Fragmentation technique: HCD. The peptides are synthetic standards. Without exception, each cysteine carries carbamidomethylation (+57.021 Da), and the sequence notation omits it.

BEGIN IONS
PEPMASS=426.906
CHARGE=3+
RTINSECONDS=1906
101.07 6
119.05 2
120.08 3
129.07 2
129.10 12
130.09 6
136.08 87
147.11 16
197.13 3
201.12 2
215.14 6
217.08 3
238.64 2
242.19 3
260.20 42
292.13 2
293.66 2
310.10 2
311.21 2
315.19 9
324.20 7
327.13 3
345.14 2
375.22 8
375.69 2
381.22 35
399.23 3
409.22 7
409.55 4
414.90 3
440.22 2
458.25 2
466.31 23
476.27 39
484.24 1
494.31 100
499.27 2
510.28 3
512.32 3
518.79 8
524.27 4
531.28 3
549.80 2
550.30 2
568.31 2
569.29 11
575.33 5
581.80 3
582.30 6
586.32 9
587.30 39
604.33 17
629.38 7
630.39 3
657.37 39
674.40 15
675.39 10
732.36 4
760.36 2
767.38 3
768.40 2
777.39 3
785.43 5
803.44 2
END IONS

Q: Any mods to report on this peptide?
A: No reportable modification.

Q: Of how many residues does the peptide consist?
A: Residues: 10.

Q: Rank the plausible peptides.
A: {"ELRLYQTDLK": 0.99}

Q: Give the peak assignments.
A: 147.11 y1 +K, 260.20 y2 +L, 375.22 y3 +D, 476.27 y4 +T, 238.64 y4++, 604.33 y5 +Q, 518.79 y8++ +RLY, 575.33 y9++ +L, 399.23 b3 +ELR, 512.32 b4 +L, 803.44 b6 +YQ, 129.10 y1-H2O, 130.09 y1-NH3, 242.19 y2-H2O, 586.32 y5-H2O, 587.30 y5-NH3, 293.66 y5-H2O++, 375.69 y6-NH3++, 510.28 y8-NH3++, 381.22 b3-H2O, 494.31 b4-H2O, 657.37 b5-H2O, 785.43 b6-H2O, 215.14 a2, 217.08 internal TD, 292.13 internal YQ, 327.13 internal QTD-H2O, 345.14 internal QTD, 101.07 imm. Q, 136.08 imm. Y